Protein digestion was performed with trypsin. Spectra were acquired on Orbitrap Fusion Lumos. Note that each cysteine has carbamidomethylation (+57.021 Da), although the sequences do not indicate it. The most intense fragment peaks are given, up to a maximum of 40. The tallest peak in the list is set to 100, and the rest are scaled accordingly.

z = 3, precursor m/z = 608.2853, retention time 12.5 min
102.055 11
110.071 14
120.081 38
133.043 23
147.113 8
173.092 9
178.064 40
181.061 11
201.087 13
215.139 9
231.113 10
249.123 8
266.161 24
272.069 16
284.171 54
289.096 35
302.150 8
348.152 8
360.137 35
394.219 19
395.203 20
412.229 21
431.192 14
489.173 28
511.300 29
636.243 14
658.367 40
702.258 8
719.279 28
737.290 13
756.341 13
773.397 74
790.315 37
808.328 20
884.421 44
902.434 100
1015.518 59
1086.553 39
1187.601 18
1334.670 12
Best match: CQAEFTALEDFVQHK (confidence 0.99)
PTMs: only the fixed ones | Calculated monoisotopic mass: 1821.8356 Da | Matched intensity: 90% | Bond coverage: 13 of 14 | Precursor neutral mass: 1821.834 Da | Residues the ladder does not order: C1-Q2
Matched peaks: 102.055 [Imm-E] | 110.071 [Imm-H] | 120.081 [Imm-F] | 133.043 [a1] | 147.113 [y1] | 173.092 [int(TA)] | 201.087 [int(AE)] | 231.113 [int(FT-H2O)] | 249.123 [int(FT)] | 266.161 [y2-H2O] | 272.069 [b2-NH3] | 284.171 [y2] | 289.096 [b2] | 348.152 [int(AEF)] | 360.137 [b3] | 394.219 [y3-H2O] | 395.203 [y3-NH3] | 412.229 [y3] | 489.173 [b4] | 511.300 [y4] | 636.243 [b5] | 658.367 [y5] | 719.279 [b6-H2O] | 737.290 [b6] | 773.397 [y6] | 790.315 [b7-H2O] | 808.328 [b7] | 884.421 [y7-H2O] | 902.434 [y7] | 1015.518 [y8] | 1086.553 [y9] | 1187.601 [y10] | 1334.670 [y11]